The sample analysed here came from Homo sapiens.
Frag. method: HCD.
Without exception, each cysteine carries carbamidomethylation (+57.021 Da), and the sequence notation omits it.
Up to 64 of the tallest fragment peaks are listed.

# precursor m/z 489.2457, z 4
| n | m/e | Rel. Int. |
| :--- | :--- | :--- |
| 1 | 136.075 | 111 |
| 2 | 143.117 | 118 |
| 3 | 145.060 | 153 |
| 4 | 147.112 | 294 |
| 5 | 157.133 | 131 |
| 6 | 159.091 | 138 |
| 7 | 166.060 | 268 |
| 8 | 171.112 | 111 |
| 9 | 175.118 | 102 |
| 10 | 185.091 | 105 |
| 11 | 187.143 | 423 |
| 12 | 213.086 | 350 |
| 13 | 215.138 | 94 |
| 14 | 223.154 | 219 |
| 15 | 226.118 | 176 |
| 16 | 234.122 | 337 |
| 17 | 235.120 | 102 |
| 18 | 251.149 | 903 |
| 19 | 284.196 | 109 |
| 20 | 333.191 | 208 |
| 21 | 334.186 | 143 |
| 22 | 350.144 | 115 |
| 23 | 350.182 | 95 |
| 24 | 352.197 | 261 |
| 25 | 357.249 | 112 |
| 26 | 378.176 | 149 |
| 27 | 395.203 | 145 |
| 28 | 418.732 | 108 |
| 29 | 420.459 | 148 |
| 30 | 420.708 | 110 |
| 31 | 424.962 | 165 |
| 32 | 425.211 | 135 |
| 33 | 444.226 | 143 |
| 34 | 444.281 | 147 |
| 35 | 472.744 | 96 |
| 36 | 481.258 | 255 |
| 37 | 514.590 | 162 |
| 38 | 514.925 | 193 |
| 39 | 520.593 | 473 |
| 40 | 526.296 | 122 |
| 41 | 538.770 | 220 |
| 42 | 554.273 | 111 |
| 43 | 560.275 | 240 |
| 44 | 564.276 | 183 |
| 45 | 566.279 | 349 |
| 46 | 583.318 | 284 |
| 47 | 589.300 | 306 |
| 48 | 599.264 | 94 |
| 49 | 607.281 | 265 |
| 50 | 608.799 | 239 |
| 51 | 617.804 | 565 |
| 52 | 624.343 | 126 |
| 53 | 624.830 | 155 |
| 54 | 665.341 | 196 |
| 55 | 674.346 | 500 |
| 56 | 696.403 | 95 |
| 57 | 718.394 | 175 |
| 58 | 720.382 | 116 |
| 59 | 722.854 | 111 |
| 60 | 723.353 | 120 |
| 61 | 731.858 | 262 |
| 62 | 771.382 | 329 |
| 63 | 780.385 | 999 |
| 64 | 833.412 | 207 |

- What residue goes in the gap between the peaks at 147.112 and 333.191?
  Observed difference: 186.079. Matching residue: tryptophan (W). Residue mass: 186.079.

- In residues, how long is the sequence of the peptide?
  Number of residues: 16.

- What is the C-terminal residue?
  K (lysine).

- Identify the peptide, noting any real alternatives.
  {"(carb)-TLHPDLGTDKDKEQWK": 0.99}

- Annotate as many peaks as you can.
  147.112	y1
333.191	y2
833.412	y6
481.258	y7^2
538.770	y8^2
589.300	y9^2
617.804	y10^2
674.346	y11^2
731.858	y12^2
780.385	y13^2
520.593	y13^3
566.279	y14^3
424.962	y14^4
145.060	b1
395.203	b3
607.281	b5
444.226	y3-NH3
472.744	y7-NH3^2
608.799	y10-H2O^2
665.341	y11-H2O^2
722.854	y12-H2O^2
723.353	y12-NH3^2
771.382	y13-H2O^2
143.117	internal LG-CO
171.112	internal LG
185.091	internal PD-CO
213.086	internal PD
223.154	internal LH-CO
235.120	internal HP
251.149	internal LH
350.144	internal HPD
599.264	internal PDLGTD
159.091	immonium W
425.211	y14^4+i